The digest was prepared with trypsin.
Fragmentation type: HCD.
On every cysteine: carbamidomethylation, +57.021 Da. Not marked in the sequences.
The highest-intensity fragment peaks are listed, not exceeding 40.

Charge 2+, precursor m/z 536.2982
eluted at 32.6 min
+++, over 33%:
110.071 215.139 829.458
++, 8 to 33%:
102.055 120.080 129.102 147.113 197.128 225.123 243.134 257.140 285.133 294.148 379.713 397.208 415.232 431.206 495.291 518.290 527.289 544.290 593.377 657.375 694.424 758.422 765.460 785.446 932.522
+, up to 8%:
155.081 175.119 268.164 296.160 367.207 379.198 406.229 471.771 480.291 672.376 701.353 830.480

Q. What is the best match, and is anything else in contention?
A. ELATLLHM[Oxidation]K [99%]

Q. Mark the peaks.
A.
102.055 a1
110.071 H immonium
129.102 y1-18
147.113 y1
215.139 a2
225.123 b2-18
243.134 b2
294.148 y2
296.160 b3-18
367.207 y3-64
379.713 y6^2
397.208 b4-18
406.229 y7-18^2
415.232 y7^2
431.206 y3
471.771 y8^2
480.291 y4-64
527.289 precursor-18^2
544.290 y4
593.377 y5-64
657.375 y5
694.424 y6-64
758.422 y6
765.460 y7-64
829.458 y7

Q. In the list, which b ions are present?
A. b2.

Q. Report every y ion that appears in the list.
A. y1, y2, y3, y4, y5, y6, y7 and y8.

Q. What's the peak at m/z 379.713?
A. Assignment for m/z 379.713: y6^2, i.e. the last 6 residues (TLLHMK), charge 2+.